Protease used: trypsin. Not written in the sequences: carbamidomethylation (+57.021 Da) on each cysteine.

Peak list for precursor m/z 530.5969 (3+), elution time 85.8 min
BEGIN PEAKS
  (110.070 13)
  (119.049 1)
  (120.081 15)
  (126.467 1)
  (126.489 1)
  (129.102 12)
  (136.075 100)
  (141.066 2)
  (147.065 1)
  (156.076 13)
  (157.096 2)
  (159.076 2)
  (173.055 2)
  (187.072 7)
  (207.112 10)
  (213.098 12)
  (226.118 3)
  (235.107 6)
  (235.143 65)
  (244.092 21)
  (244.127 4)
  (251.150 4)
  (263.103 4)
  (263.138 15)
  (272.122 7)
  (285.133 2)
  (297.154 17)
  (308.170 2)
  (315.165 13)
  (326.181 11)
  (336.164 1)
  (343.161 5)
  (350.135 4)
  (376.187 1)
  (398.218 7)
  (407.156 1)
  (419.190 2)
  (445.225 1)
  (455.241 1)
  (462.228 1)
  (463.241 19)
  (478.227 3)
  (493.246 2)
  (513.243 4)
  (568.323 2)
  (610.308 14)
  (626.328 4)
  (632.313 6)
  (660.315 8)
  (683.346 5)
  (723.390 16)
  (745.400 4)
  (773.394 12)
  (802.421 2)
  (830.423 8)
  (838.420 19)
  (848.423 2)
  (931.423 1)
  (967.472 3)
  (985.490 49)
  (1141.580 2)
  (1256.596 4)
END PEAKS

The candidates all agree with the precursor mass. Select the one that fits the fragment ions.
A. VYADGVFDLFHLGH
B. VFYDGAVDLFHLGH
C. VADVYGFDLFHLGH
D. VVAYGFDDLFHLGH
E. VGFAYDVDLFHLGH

A = VYADGVFDLFHLGH. b and y ion matches: 12 for A, 7 for B, 9 for C, 7 for D and 8 for E.

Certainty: near certain
Fragment annotation:
110.070	Imm-H
120.081	Imm-F
129.102	int(GV-CO)
136.075	Imm-Y
156.076	y1
157.096	int(GV)
159.076	int(AD-CO)
173.055	int(DG)
187.072	int(AD)
207.112	int(YA-CO)
213.098	y2
235.107	int(YA)
235.143	a2
244.092	int(ADG)
251.150	int(HL)
263.103	int(FD)
263.138	b2
272.122	int(DGV)
285.133	int(FH)
308.170	y3-H2O
326.181	y3
343.161	int(ADGV)
350.135	int(YAD)
376.187	int(FDL)
398.218	int(LFH)
407.156	int(YADG)
419.190	int(DGVF)
455.241	int(FHLG)
463.241	y4
493.246	y8²⁺
513.243	int(DLFH)
610.308	y5
723.390	y6
838.420	y7
967.472	y8-H2O
985.490	y8
1141.580	y10
1256.596	y11